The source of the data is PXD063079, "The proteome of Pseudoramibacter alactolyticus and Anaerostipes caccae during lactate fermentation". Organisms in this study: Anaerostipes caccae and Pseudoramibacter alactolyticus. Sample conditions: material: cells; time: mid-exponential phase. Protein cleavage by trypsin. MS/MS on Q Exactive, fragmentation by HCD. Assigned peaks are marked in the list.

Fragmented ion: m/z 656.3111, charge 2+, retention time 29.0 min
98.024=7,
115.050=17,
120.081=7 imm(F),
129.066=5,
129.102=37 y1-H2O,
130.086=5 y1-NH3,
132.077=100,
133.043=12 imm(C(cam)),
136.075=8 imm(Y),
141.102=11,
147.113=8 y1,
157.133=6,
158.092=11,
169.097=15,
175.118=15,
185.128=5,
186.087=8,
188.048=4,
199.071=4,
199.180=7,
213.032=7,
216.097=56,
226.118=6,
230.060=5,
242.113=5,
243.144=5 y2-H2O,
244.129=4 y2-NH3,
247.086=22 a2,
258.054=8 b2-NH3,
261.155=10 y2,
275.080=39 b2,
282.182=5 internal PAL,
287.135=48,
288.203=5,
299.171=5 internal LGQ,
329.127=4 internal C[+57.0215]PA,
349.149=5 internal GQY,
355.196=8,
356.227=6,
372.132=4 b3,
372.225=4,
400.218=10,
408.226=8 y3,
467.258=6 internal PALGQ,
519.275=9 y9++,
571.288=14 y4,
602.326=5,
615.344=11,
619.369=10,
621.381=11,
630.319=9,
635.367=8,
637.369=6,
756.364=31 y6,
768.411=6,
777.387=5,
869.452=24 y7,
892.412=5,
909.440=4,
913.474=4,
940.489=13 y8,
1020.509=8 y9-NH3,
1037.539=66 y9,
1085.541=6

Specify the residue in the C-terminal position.
Lysine (K)

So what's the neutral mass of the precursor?
Using (m/z − 1.00728) × 2, the mass is 1310.608 Da.

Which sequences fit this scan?
NC[+57.0215]PALGQYFNK
Posterior probability: 99%

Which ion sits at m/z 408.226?
That peak, m/z 408.226, is y3: the last 3 residues (FNK), charge 1+.

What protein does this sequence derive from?
FAD dependent oxidoreductase (HMP0721_2298, E6MJW3, Pseudoramibacter alactolyticus), residues 314 to 324.

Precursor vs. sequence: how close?
The calculated value is m/z 656.3112, and the resulting error is -0.1 ppm.

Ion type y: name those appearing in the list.
y1, y2, y3, y4, y6, y7, y8 and y9.